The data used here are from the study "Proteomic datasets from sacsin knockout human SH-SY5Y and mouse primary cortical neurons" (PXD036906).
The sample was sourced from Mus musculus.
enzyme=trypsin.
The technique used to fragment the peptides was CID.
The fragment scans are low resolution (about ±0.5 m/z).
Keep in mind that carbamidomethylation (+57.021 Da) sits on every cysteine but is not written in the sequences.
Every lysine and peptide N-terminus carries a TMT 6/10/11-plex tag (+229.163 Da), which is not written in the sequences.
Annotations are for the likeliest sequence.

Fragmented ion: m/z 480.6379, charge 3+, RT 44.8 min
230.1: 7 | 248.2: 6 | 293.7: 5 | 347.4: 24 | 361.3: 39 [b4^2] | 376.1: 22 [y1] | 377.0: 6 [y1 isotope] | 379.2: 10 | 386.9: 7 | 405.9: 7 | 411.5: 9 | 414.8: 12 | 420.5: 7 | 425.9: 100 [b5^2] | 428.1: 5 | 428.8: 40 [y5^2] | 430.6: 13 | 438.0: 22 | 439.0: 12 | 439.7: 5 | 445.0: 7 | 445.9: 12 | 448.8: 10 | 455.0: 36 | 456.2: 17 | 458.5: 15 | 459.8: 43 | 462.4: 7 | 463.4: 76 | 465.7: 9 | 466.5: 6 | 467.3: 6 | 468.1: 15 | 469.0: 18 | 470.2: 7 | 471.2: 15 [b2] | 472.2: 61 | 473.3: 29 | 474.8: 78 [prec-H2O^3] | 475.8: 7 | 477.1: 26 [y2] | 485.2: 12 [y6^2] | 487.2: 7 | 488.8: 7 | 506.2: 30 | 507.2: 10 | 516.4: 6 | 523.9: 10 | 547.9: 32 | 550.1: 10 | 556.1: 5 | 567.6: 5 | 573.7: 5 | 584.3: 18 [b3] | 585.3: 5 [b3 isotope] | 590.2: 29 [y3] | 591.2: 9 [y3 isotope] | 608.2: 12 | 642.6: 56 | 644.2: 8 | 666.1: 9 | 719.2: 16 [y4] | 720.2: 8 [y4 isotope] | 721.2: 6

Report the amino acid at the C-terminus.
It is lysine (K).

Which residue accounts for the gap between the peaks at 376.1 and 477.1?
Spacing 101.0 -> threonine (T), residue mass 101.0.

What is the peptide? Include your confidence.
LQLHELTK
Confidence in the match: near certain

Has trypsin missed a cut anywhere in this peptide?
No site was missed.

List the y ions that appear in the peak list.
y1, y2, y3, y4, y5 and y6.

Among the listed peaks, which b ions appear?
b2, b3, b4 and b5.

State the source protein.
Lysine-specific demethylase 6A (Kdm6a, O70546), residues 1098 to 1105 (other genes whose proteins hold it: 1).